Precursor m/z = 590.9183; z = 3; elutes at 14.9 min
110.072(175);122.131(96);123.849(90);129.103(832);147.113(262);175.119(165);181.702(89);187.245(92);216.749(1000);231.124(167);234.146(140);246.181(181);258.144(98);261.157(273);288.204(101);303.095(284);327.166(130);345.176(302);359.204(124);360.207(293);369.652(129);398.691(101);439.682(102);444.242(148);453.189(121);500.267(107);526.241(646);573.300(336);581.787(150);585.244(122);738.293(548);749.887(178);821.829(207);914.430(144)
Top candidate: KAAC[Carbamidomethyl]AC[Carbamidomethyl]DQKPC[Carbamidomethyl]SC[Carbamidomethyl]SK
How sure: probable
Mods: carbamidomethylation on C4, carbamidomethylation on C6, carbamidomethylation on C11 and carbamidomethylation on C13
Molecular formula: C67H115N23O25S4
Monoisotopic mass: 1769.7317 Da
Error: +0.8 ppm
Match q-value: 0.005
From protein: Glutamate decarboxylase 2 (GAD2, Q05329)
Species: Homo sapiens
Measured neutral mass: 1769.733 Da
Residues the ladder does not order: A2-Q8, P10-C13
Assignments: 129.103 y1-H2O, 147.113 y1, 234.146 y2, 369.652 y6^2, 453.189 b8^2, 585.244 precursor-NH3^3, 738.293 y6, 821.829 y14^2

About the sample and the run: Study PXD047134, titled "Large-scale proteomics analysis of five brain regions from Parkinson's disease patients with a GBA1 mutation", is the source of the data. organism=Homo sapiens. Digestion was done with trypsin. For these measurements the instrument was Q Exactive HF and fragmentation was done by HCD.